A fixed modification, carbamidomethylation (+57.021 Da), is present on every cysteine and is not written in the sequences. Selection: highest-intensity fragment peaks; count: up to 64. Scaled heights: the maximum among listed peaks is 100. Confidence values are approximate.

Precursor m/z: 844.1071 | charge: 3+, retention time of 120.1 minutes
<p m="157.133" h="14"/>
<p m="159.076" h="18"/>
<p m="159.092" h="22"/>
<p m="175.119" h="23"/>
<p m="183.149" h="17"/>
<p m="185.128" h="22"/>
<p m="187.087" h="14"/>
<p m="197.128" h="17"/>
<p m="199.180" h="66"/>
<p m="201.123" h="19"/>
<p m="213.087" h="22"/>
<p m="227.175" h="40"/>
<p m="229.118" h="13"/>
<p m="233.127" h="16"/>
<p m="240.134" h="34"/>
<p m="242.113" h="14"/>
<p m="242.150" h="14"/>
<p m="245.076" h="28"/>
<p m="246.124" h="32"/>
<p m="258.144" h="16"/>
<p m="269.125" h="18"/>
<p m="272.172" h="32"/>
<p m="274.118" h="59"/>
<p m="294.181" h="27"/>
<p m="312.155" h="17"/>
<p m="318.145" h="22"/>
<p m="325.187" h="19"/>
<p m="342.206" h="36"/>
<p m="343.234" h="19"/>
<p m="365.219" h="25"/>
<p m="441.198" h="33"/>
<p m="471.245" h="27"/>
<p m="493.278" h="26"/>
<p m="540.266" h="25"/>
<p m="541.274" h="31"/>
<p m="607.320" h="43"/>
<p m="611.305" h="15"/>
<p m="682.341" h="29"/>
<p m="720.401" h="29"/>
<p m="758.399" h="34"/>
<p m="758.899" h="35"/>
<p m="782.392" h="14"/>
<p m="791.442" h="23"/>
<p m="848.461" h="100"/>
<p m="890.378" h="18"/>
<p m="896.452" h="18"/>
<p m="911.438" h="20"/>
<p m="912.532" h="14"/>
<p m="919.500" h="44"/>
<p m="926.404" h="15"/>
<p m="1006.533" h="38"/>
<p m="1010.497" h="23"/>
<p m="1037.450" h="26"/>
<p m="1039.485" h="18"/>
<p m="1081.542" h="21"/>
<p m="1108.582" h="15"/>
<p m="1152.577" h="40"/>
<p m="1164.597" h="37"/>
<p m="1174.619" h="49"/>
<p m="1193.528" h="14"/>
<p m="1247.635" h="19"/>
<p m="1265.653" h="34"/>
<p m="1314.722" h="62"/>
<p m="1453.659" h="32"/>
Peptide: LLDEPDVEVAAITGTSAGALNGAAFK (prob. 99%)
Molecular formula: C111H180N28O39; Error: +1.3 ppm; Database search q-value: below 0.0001; From protein: Phospholipase, patatin-like family (SPO2064, Q5LRR1); Protein positions: 27-52; Organism: Ruegeria pomeroyi; Precursor neutral mass: 2529.299 Da; Order not fixed by the main ion series: P5-V7, G14-T15, G22-A23, F25-K26
Peaks accounted for: 294.181 y2; 365.219 y3; 493.278 y5; 607.320 y6; 720.401 y7; 791.442 y8; 848.461 y9; 919.500 y10; 1006.533 y11; 1164.597 y13; 227.175 b2; 342.206 b3; 471.245 b4; 782.392 b7; 911.438 b8; 1010.497 b9; 1081.542 b10; 1152.577 b11; 1265.653 b12; 199.180 a2; 157.133 internal AI-CO; 159.076 internal TG; 185.128 internal AI; 201.123 internal LD-CO; 213.087 internal PD; 229.118 internal LD; 242.150 internal VAA; 245.076 internal DE; 312.155 internal PDV; 441.198 internal EPDV; 540.266 internal PDVEV; 611.305 internal PDVEVA

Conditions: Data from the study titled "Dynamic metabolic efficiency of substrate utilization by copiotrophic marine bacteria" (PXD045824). Organisms in this study: Alteromonas macleodii and Ruegeria pomeroyi DSS-3. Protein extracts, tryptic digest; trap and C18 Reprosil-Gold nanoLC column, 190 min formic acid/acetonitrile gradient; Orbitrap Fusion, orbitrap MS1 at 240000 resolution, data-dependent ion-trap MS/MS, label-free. Sample conditions: strain: DSS-3; material: cells; medium: glucose + acetate. Cleavage enzyme: trypsin. MS used: Orbitrap Fusion.